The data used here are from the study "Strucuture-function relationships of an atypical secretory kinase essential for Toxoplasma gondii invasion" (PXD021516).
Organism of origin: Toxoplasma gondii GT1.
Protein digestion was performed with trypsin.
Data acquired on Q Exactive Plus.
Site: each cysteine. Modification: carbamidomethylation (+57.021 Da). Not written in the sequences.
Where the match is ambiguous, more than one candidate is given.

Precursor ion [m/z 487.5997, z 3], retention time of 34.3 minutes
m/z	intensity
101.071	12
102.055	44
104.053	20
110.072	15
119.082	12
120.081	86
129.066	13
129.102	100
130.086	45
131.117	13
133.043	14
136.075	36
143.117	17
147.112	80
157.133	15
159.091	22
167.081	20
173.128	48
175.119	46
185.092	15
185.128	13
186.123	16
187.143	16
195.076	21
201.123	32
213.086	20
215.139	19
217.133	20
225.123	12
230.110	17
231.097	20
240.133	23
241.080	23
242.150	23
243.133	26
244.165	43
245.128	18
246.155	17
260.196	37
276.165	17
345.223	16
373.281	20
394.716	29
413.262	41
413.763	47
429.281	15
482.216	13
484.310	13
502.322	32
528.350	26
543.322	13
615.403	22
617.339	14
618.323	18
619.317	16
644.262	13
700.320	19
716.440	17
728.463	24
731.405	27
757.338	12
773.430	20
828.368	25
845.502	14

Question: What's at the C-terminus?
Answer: That is lysine (K).

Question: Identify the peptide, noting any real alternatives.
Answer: EETQKETLELLK - firm

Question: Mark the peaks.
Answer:
| m/z | ion |
|---|---|
| 101.071 | Imm-Q |
| 102.055 | a1 |
| 129.102 | y1-H2O |
| 130.086 | y1-NH3 |
| 147.112 | y1 |
| 187.143 | y3²⁺ |
| 231.097 | a2 |
| 241.080 | b2-H2O |
| 260.196 | y2 |
| 373.281 | y3 |
| 484.310 | y4-H2O |
| 502.322 | y4 |
| 615.403 | y5 |
| 828.368 | b7-H2O |
| 845.502 | y7 |